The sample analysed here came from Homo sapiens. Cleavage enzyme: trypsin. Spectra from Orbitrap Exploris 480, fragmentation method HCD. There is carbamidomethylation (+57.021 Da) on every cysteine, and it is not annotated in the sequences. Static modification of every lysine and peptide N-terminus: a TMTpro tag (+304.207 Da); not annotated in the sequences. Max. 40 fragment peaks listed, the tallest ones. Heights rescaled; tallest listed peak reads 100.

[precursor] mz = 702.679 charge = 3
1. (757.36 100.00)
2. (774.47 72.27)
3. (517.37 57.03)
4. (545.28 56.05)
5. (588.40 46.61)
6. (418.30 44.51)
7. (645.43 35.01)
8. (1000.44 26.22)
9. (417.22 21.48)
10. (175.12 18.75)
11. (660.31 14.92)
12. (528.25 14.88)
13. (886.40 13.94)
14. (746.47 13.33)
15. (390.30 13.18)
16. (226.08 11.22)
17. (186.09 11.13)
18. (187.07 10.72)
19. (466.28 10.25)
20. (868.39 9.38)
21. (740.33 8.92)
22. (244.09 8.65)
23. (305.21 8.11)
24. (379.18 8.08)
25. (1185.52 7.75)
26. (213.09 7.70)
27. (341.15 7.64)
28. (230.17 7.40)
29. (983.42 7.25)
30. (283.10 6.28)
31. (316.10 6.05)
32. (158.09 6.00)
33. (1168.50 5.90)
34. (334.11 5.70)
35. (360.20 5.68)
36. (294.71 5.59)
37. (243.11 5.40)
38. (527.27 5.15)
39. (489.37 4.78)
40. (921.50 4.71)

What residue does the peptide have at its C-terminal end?
The residue is arginine (R).

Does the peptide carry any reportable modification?
Yes, it bears oxidation on M6.

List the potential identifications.
LVAGEM(+15.99)GQNEPDQGGQR, probability 0.99

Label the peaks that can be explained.
y_1-NH3	158.09
y_1	175.12
internal-GQ	186.09
internal-GE	187.07
internal-PD	213.09
internal-NE-H2O	226.08
internal-QN	243.11
internal-NE	244.09
whole tag	305.21
internal-GEM(+15.99)-H2O	316.10
internal-GEM(+15.99)	334.11
internal-NEP	341.15
y_3	360.20
y_7^2	379.18
a_1	390.30
y_4	417.22
b_1	418.30
a_2	489.37
b_2	517.37
y_5-NH3	528.25
y_5	545.28
b_3	588.40
b_4	645.43
y_6	660.31
y_7-NH3	740.33
a_5	746.47
y_7	757.36
b_5	774.47
y_8-H2O	868.39
y_8	886.40
b_6	921.50
y_9-NH3	983.42
y_9	1000.44
y_11-NH3	1168.50
y_11	1185.52

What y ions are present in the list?
y1, y3, y4, y5, y6, y7, y8, y9 and y11.

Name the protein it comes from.
3-hydroxyacyl-CoA dehydrogenase type-2 (HSD17B10, Q99714), residues 131 to 147.